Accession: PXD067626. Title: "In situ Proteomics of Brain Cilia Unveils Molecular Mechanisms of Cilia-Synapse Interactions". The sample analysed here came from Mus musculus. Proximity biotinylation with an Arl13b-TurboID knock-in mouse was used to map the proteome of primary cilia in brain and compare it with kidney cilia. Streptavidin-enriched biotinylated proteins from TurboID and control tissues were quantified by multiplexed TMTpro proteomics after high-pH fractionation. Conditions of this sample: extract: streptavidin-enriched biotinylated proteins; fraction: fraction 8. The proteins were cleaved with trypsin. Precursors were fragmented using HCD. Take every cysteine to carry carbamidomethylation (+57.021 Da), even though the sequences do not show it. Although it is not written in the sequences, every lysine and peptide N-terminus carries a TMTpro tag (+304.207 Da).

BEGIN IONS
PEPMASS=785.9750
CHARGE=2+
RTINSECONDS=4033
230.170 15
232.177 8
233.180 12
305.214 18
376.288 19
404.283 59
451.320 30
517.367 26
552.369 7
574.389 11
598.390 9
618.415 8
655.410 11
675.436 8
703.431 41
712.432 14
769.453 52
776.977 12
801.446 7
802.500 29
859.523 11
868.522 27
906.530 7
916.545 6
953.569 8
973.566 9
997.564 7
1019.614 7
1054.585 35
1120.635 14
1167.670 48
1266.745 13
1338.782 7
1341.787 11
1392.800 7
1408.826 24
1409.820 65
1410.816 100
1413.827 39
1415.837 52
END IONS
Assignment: VLGEVGGGFK
Assignment confidence: 99%
Modifications: only the fixed ones
Molecular formula: C60[13C]14H121N13[15N]4O19
Bonds covered: 9 of 9
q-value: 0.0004
Cleavage: one end was not made by the enzyme
Peak labels: 451.320 y1, 598.390 y2, 655.410 y3, 712.432 y4, 769.453 y5, 868.522 y6, 997.564 y7, 1054.585 y8, 1167.670 y9, 404.283 b1, 517.367 b2, 574.389 b3, 703.431 b4, 802.500 b5, 859.523 b6, 916.545 b7, 973.566 b8, 1120.635 b9, 376.288 a1, 675.436 a4, 776.977 precursor-H2O(2+), 305.214 cleaved tag